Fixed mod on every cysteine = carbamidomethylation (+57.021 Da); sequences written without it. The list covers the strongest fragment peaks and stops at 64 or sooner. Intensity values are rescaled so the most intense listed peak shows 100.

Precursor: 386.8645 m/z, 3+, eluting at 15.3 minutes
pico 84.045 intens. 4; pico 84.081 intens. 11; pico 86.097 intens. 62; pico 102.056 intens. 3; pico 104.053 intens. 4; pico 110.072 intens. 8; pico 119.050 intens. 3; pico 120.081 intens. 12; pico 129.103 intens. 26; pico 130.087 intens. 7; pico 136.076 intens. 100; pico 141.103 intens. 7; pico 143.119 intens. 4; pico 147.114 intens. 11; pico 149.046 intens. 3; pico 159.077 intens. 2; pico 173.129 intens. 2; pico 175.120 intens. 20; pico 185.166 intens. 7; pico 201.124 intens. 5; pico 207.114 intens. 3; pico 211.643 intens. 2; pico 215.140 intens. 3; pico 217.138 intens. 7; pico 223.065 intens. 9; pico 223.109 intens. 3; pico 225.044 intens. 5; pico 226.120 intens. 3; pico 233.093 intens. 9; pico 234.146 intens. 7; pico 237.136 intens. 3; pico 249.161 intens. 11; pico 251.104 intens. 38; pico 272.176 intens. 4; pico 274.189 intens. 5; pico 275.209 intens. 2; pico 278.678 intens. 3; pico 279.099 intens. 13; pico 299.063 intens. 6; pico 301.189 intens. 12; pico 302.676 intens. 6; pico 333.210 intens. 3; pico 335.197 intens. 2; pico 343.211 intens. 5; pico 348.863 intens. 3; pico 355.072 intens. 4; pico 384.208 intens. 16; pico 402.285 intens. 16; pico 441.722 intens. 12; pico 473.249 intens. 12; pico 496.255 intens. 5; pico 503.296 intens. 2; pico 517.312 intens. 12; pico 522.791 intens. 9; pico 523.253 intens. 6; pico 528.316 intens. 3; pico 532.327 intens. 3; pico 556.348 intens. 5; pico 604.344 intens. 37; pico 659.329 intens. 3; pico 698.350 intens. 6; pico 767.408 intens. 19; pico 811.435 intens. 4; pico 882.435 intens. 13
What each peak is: 175.120 [y1], 274.189 [y2], 402.285 [y3], 517.312 [y4], 604.344 [y5], 302.676 [y5(2+)], 767.408 [y6], 384.208 [y6(2+)], 882.435 [y7], 441.722 [y7(2+)], 523.253 [y8(2+)], 249.161 [a2], 223.109 [internal YS-CO], 233.093 [internal YS-H2O], 251.104 [internal YS], 279.099 [internal YD], 84.081 [K-NH3 immonium], 86.097 [L/I immonium], 136.076 [Y immonium]
Top hit: LYDYSDKVR
Assignment confidence: very strong, 99%
PTMs: none
Calculated monoisotopic mass: 1157.5717 Da
Explained intensity: 62%
Cleavages seen: 8 of 8
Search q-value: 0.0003
Precursor neutral mass: 1157.572 Da
Order not fixed by the main ion series: none

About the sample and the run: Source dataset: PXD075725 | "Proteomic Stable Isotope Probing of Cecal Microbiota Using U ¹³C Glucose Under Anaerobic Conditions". Recorded for this sample: organism: mouse cecal microbiota; treatment: 100% U-13C glucose labelling; medium: deoxygenated M9 medium with 0.3 g/L sodium thioglycolate; setting: anaerobic incubation. Protease for the digest: trypsin. MS/MS on Orbitrap Fusion Lumos, fragmentation by HCD.